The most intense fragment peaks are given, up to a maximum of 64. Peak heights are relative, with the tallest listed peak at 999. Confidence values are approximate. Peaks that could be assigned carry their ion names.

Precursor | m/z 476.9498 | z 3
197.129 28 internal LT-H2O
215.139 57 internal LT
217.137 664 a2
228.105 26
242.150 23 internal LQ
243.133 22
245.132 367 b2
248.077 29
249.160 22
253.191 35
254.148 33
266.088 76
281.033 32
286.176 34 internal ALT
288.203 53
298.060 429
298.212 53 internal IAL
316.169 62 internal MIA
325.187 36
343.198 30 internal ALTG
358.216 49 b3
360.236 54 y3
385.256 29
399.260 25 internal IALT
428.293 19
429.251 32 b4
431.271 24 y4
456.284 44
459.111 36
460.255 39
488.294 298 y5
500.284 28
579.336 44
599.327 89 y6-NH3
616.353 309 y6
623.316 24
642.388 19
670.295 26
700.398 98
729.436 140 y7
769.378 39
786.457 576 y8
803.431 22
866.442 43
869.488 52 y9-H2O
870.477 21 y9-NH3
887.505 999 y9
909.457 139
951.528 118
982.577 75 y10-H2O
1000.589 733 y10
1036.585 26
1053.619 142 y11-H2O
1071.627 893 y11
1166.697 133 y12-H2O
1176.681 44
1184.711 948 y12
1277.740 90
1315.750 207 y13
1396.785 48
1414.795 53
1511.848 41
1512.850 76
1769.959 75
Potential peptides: {"LMIALTGLQGAGKR": "very strong"}
Calculated monoisotopic mass: 1427.8283 Da; Mass error: -0.5 ppm; Explained intensity: 78%; Bond coverage: 11 of 13; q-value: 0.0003; Protein match: Very long-chain specific acyl-CoA dehydrogenase, mitochondrial (NEMVEDRAFT_v1g226991, A7SA87); Protein's organism: Nematostella vectensis; Neutral mass: 1427.828 Da

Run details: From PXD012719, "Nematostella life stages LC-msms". Species of origin: Nematostella vectensis. Digestion: trypsin. The experiment used Q Exactive as its mass spectrometer. Note that fragments of known charge are reported as if singly charged.